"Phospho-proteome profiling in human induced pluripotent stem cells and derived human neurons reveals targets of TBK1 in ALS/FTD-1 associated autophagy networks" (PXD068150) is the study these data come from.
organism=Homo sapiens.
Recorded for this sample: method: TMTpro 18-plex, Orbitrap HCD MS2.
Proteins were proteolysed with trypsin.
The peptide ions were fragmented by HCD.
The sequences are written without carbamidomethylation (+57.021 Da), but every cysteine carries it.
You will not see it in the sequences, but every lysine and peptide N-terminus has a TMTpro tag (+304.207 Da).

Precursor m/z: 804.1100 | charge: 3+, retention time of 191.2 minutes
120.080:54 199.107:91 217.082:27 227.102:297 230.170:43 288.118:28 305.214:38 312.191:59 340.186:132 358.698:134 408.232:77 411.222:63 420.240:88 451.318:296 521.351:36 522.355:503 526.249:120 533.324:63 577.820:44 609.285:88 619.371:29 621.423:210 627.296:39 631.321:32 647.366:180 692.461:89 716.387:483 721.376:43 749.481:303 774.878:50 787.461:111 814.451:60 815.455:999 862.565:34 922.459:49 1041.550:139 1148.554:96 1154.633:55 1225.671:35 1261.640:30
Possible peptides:
- DLNCVP[+15.9949]EIADTLGAVAK - doubtful, 35%
- other - leaning, 65%
Annotated peaks: [(288.118, "int. ADT"), (305.214, "cleaved tag"), (420.240, "b1"), (451.318, "y1"), (522.355, "y2"), (533.324, "b2"), (619.371, "a3"), (621.423, "y3"), (647.366, "b3"), (692.461, "y4"), (749.481, "y5"), (862.565, "y6"), (1148.554, "b7"), (1261.640, "b8")]